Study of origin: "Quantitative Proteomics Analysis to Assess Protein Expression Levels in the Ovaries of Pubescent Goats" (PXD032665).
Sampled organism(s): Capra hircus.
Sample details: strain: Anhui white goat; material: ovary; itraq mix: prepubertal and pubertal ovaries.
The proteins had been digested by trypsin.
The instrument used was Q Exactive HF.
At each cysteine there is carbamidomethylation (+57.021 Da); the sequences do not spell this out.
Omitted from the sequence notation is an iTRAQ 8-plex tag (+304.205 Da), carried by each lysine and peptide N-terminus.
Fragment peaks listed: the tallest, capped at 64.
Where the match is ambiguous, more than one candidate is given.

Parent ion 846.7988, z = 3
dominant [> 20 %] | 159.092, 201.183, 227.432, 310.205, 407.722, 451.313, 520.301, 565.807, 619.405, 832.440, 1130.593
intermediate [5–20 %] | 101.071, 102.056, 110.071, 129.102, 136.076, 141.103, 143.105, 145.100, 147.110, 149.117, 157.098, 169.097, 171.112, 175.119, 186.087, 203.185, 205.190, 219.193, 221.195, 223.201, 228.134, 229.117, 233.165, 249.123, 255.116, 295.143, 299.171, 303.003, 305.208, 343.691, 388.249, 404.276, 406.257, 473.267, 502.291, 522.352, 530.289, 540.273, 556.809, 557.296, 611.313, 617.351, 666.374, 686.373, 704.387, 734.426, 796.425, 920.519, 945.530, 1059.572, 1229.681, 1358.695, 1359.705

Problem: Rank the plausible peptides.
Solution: TNPSQLNAVEFLWDPAK
Match probability: 99%

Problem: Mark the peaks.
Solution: 451.313: y1, 522.352: y2, 619.405: y3, 310.205: y3++, 734.426: y4, 920.519: y5, 406.257: b1, 520.301: b2, 617.351: b3, 704.387: b4, 832.440: b5, 945.530: b6, 1059.572: b7, 1130.593: b8, 1229.681: b9, 1358.695: b10, 502.291: b2-H2O, 686.373: b4-H2O, 141.103: int(PA-CO), 169.097: int(PA), 171.112: int(AV), 186.087: int(NA), 228.134: int(LN), 229.117: int(VE), 299.171: int(LNA), 540.273: int(PSQLN), 611.313: int(PSQLNA), 101.071: Imm-Q, 102.056: Imm-E, 159.092: Imm-W, 305.208: intact tag, 1359.705: b10 M+1

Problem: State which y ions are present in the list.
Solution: y1, y2, y3, y4 and y5.

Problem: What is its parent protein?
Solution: Upstream-binding protein 1 (A0A8C2P7M6), residues 234 to 250 (other genes whose proteins hold it: 8).